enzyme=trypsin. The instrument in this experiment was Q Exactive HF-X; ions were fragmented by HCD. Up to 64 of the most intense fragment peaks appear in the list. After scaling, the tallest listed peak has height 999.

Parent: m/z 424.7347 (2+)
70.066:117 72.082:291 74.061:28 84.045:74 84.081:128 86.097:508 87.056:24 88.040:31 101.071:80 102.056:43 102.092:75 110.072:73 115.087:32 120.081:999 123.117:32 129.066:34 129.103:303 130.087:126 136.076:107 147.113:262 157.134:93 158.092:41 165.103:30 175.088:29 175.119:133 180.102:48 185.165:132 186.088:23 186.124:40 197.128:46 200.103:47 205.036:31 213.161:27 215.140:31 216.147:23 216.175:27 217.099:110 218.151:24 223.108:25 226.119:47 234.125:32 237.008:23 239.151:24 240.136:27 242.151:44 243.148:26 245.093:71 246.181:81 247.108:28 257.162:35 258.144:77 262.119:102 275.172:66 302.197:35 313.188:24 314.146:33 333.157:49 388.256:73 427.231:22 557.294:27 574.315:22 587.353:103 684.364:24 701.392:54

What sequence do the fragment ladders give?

For precursor m/z 424.7347 and charge 2+: neutral mass 847.455 Da.

Start at 19.018 (water plus a proton) and follow the y series from the C-terminus:
y1 147.113: +128.095 = K
y2 275.172: +128.059 = Q
y3 388.256: +113.084 = L/I
y5 587.353: +199.097 = tentatively A + Q, order unknown
y6 701.392: +114.039 = N
Spacing between the final y ion and MH+: 147.07 = F

Reading the b ions from the N-terminus, with a proton (1.007) as the start:
b2 262.119: +261.112 = tentatively F + N, order unknown
b3 333.157: +71.038 = A

b 333.157 plus y 388.256 differs from the neutral mass plus two protons by 128.06 = Q

Assigned peptide FNAQLQK, theoretical mass 847.455 Da. The ladders do not distinguish L from I.

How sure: firm
Fragment assignments: {"147.11": "y1", "275.17": "y2", "388.26": "y3", "587.35": "y5", "701.39": "y6", "262.12": "b2", "333.16": "b3", "129.10": "y1-H2O", "130.09": "y1-NH3", "257.16": "y2-H2O", "258.14": "y2-NH3", "684.36": "y6-NH3", "245.09": "b2-NH3", "234.13": "a2", "158.09": "int(NA-CO)", "186.09": "int(NA)", "200.10": "int(AQ)", "242.15": "int(QL)", "313.19": "int(AQL)", "314.15": "int(NAQ)", "427.23": "int(NAQL)", "84.05": "imm Q-NH3", "84.08": "imm K-NH3", "86.10": "imm L/I", "87.06": "imm N", "101.07": "imm Q", "120.08": "imm F"}